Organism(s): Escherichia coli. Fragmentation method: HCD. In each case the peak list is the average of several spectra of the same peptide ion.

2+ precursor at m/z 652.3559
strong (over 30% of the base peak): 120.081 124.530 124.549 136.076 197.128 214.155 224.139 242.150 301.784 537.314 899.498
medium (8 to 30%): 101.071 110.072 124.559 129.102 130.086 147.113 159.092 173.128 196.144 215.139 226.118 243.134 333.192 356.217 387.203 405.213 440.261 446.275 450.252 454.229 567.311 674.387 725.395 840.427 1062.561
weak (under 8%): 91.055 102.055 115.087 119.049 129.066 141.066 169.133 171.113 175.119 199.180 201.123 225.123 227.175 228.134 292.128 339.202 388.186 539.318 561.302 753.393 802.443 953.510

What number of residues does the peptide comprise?
Residue count: 10.

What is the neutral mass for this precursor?
1302.697 Da, i.e. (m/z − 1.00728) × 2.

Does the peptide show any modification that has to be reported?
No reportable modification.

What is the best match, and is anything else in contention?
QLYPQLDLWK
Assignment confidence: 0.99

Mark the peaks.
y1 +K: 147.113
y2 +W: 333.192
y3 +L: 446.275
y4 +D: 561.302
y5 +L: 674.387
y6 +Q: 802.443
y7 +P: 899.498
y7^2+: 450.252
y8 +Y: 1062.561
b2 +QL: 242.150
b3 +Y: 405.213
y1-18: 129.102
y1-17: 130.086
b2-18: 224.139
b2-17: 225.123
b3-18: 387.203
b3-17: 388.186
b6-18: 725.395
b7-18: 840.427
b8-18: 953.510
a1: 101.071
a2: 214.155
int. PQ: 226.118
int. PQL: 339.202
int. PQLD: 454.229
int. PQLDL: 567.311
int. PQLDLW: 753.393
Imm-Y: 136.076
Imm-W: 159.092

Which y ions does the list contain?
y1, y2, y3, y4, y5, y6, y7 and y8.

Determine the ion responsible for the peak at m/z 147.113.
The ion at m/z 147.113 is y1, corresponding to the last residue (K), charge 1+.

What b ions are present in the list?
b2 and b3.

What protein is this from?
Probable protein kinase UbiB (ubiB, P0A6A0), residues 418 to 427.